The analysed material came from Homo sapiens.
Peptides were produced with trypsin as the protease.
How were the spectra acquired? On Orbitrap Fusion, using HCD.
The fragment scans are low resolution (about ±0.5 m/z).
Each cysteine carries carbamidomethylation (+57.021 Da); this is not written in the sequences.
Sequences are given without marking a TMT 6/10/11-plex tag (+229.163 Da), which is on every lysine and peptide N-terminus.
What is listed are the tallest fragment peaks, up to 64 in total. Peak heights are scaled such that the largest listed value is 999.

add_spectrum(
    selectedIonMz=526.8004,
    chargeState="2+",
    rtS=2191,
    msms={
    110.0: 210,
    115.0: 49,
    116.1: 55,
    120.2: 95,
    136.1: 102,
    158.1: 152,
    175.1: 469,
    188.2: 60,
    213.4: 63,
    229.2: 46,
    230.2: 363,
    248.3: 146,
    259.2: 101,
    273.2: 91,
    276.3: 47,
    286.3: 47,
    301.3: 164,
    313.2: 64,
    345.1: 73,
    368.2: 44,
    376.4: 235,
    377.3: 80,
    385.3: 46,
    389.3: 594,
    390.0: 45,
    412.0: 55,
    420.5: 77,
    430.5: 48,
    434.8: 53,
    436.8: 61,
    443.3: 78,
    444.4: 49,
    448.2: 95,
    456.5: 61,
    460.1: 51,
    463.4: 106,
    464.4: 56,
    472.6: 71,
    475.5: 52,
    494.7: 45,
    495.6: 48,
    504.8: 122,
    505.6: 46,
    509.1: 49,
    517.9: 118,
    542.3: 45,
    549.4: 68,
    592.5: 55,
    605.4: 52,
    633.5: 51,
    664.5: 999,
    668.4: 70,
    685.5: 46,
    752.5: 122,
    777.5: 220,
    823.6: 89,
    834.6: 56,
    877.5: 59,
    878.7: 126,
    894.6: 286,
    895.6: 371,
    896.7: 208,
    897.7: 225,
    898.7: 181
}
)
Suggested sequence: AFTDLTR
Estimated confidence: 0.99
Formula: C44[13C]4H78N11[15N]O14 | Calculated mass: 1051.5865 Da | Mass error: -0.2 ppm | Cleavages seen: 6 of 6 | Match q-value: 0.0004 | Order taken from the database: none
Assignments: 664.5 is b(4), 389.3 is y(3), 175.1 is y(1), 777.5 is b(5), 301.3 is b(1), 158.1 is y(1)-NH3, 878.7 is b(6), 752.5 is y(6), 517.9 is p-H2O++, 259.2 is y(2)-NH3, 120.2 is imm F, 448.2 is b(2), 273.2 is a(1), 549.4 is b(3), 605.4 is y(5), 430.5 is b(2)-H2O, 276.3 is y(2)